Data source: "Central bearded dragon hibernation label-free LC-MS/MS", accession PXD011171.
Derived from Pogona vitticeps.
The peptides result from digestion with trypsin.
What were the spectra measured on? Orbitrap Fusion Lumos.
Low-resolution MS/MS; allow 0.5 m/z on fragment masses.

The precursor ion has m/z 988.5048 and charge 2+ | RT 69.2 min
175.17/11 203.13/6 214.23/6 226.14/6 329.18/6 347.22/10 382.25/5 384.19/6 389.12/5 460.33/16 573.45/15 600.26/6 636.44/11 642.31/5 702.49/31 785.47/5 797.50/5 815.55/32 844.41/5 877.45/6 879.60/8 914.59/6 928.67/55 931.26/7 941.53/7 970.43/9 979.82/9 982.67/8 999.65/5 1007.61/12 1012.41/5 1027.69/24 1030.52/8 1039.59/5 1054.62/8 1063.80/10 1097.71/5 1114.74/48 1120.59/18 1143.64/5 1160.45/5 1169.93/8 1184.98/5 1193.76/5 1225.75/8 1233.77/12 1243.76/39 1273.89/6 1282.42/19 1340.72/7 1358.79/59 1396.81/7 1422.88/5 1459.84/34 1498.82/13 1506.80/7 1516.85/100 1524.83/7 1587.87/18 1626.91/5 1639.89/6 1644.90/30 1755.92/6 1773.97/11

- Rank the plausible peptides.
  AMEGAGTDESVLIEILATR
Confidence in the match: near certain

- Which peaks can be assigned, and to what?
  347.22 (y3 +ATR), 573.45 (y5 +IL), 702.49 (y6 +E), 815.55 (y7 +I), 928.67 (y8 +L), 1027.69 (y9 +V), 1114.74 (y10 +S), 1243.76 (y11 +E), 1358.79 (y12 +D), 1459.84 (y13 +T), 1516.85 (y14 +G), 1587.87 (y15 +A), 1644.90 (y16 +G), 1773.97 (y17 +E), 203.13 (b2 +AM), 389.12 (b4 +EG), 329.18 (y3-H2O), 797.50 (y7-H2O), 1097.71 (y10-NH3), 1225.75 (y11-H2O), 1340.72 (y12-H2O), 785.47 (y15-H2O++), 1626.91 (y16-H2O), 1755.92 (y17-H2O), 600.26 (b7-H2O), 844.41 (b9-H2O), 931.26 (b10-H2O), 1030.52 (b11-H2O), 1143.64 (b12-H2O), 175.17 (y1 or a2), 460.33 (y4 or b5), 1498.82 (y14-H2O or b15-H2O), 979.82 (precursor-H2O++)